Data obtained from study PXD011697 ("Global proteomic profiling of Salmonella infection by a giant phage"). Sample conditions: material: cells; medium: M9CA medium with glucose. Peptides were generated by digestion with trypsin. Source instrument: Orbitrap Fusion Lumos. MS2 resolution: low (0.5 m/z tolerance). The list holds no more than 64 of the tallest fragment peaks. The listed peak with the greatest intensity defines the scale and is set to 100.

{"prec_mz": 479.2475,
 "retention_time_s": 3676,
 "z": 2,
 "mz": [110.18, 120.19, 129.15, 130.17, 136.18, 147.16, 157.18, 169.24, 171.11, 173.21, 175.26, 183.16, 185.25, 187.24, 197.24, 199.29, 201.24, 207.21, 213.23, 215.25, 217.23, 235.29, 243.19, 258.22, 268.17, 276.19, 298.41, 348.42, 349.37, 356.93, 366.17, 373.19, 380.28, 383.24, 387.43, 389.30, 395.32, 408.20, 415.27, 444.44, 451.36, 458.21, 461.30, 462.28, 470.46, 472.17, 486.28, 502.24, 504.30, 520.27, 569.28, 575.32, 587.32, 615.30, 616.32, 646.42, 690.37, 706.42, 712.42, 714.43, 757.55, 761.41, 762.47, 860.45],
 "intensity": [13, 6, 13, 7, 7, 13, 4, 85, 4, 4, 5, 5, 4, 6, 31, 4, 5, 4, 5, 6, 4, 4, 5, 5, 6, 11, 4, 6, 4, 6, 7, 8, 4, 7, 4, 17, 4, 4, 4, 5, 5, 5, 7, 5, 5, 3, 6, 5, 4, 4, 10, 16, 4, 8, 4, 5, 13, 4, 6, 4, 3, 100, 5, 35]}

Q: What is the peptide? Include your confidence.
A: PVADADLEK
ID confidence: 99%
Also possible: none in contention

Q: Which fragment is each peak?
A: 129.15: y1-H2O | 147.16: y1 | 169.24: a2 | 197.24: b2 | 258.22: y2-H2O | 268.17: b3 | 276.19: y2 | 383.24: b4 | 389.30: y3 | 486.28: y4-H2O | 504.30: y4 | 569.28: b6 | 575.32: y5 | 690.37: y6 | 761.41: y7 | 762.47: y7 13C | 860.45: y8

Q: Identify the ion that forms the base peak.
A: m/z 761.41 is y7: the last 7 residues (ADADLEK), charge 1+.